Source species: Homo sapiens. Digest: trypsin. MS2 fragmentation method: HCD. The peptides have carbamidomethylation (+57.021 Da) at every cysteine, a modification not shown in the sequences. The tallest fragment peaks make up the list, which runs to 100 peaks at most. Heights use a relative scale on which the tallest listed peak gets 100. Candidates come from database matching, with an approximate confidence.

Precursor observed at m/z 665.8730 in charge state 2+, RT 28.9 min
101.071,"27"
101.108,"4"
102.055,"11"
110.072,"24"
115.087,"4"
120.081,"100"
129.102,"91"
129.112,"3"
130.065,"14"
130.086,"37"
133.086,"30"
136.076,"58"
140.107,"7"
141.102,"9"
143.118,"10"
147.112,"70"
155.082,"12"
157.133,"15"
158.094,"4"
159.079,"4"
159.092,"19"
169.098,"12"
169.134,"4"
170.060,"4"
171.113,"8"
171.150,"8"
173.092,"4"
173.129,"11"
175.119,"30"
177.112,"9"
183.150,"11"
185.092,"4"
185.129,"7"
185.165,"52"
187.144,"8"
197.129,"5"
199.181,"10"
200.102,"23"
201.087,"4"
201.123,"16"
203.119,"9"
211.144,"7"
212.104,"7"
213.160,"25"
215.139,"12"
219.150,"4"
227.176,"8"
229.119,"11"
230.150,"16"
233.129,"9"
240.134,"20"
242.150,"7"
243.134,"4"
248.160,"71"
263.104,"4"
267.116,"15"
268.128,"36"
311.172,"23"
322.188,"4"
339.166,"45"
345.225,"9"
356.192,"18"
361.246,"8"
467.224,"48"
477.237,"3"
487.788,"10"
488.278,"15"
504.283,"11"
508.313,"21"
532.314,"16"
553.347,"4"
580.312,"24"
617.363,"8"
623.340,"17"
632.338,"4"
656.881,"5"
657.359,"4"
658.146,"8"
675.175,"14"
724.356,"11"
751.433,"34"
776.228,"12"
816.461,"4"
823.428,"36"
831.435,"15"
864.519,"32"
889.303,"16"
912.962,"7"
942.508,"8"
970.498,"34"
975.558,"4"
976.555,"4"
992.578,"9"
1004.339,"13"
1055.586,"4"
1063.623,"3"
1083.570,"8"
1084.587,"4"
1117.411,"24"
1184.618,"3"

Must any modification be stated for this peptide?
Yes, cyclisation to pyroglutamate on the N-terminus.

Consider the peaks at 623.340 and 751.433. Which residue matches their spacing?
The peaks are 128.093 apart, matching lysine (K) with residue mass 128.095.

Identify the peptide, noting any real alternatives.
[-17.0265]-QGVAQLKDFITK, 99%

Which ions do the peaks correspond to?
101.071 immonium Q, 101.108 immonium K, 120.081 immonium F, 129.102 y1-H2O, 130.086 y1-NH3, 143.118 VA-CO internal, 147.112 y1, 171.113 VA internal, 187.144 IT-CO internal, 197.129 IT-H2O internal, 200.102 AQ internal, 215.139 IT internal, 230.150 y2-H2O, 240.134 a3, 242.150 QL internal, 248.160 y2, 263.104 DF internal, 268.128 b3, 311.172 a4, 339.166 b4, 356.192 GVAQ internal, 361.246 y3, 467.224 b5, 477.237 b9-NH3²⁺, 487.788 y8-H2O²⁺, 488.278 y8-NH3²⁺, 504.283 LKDF internal, 508.313 y4, 532.314 y9²⁺, 580.312 b6, 623.340 y5, 657.359 parent-NH3²⁺, 751.433 y6, 823.428 b8, 864.519 y7, 942.508 a9, 970.498 b9, 975.558 y8-NH3, 976.555 y8-NH3 13C, 992.578 y8, 1063.623 y9

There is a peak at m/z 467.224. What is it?
At m/z 467.224: b5, corresponding to the first 5 residues (QGVAQ), charge 1+.

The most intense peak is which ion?
The ion immonium F gives the peak at m/z 120.081; it corresponds to the immonium ion of phenylalanine.

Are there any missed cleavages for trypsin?
1 left uncut: after K7.